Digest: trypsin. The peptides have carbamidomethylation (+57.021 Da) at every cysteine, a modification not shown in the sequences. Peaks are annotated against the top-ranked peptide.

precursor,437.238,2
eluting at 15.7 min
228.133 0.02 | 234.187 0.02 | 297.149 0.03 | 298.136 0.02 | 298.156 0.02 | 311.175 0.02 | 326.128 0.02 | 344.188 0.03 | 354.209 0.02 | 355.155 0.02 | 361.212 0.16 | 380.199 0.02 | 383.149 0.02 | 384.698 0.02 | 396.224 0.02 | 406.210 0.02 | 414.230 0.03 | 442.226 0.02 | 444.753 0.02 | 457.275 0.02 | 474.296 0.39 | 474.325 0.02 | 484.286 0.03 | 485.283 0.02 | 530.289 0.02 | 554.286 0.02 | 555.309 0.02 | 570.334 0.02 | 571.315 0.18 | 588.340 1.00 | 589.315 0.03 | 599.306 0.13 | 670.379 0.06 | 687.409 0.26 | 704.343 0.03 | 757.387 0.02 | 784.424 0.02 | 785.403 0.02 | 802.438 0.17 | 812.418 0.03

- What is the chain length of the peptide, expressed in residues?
  It has 8 residues.

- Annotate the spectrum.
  {"y3+ +SVR": 361.21, "y4+ +L": 474.30, "y5+ +N": 588.34, "y6+ +V": 687.41, "y7+ +D": 802.44, "y3-NH3+": 344.19, "y4-NH3+": 457.28, "y5-H2O+": 570.33, "y5-NH3+": 571.32, "y6-NH3+": 670.38, "y7-H2O+": 784.42, "y7-NH3+": 785.40, "b4-NH3+": 383.15, "int. NL": 228.13, "int. VNLS": 414.23, "int. DVNL": 442.23}

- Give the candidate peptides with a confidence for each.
  1) ADVNLSVR: confident